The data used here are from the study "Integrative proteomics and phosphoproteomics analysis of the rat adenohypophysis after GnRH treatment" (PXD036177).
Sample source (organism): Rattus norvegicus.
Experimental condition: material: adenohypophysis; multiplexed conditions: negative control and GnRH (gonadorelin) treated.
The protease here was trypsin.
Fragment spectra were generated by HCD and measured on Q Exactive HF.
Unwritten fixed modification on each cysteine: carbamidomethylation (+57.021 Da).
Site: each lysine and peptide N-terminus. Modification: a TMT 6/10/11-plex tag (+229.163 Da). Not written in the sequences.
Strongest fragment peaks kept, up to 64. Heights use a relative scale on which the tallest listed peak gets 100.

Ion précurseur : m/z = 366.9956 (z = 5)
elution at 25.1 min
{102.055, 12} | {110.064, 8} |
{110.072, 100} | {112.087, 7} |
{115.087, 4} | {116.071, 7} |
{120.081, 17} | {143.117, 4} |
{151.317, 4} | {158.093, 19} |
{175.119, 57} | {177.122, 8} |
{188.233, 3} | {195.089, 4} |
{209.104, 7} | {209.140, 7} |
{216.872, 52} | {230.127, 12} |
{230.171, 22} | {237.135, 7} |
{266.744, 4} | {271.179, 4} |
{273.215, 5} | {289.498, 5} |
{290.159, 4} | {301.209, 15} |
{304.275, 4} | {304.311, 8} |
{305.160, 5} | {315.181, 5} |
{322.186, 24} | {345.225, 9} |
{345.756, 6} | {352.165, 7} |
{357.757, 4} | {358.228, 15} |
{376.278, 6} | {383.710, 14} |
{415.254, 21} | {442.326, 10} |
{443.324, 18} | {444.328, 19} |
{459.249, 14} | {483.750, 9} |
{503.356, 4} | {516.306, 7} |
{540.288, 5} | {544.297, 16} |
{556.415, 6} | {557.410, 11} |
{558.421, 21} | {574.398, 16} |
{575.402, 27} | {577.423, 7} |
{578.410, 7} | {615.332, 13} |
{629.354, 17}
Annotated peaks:
mz,ion
110.072,H immonium
175.119,y1
322.186,y2
230.171,tag ion
415.254,b3
158.093,y1-NH3
629.354,y5
120.081,F immonium
544.297,b4
301.209,b1
358.228,b2
383.710,y6^2
459.249,y3
615.332,b5
230.127,y3^2
102.055,E immonium
483.750,b8^2
209.104,internal AH
237.135,internal HV
209.140,internal HV-CO
112.087,R-NH3 immonium
352.165,internal HVD
315.181,y5^2
273.215,a1
305.160,y2-NH3
540.288,y9^2
195.089,internal HG
Putative IDs: {"AGGEAHVDVHGIHFR": "90%"}
Modified residues: only the fixed ones; Theoretical neutral mass: 1829.9488 Da; Matched intensity: 60%; Bonds covered: 12 of 14; Specificity: one end was not made by the enzyme; Residues the ladder does not order: V7-D8, G11-I12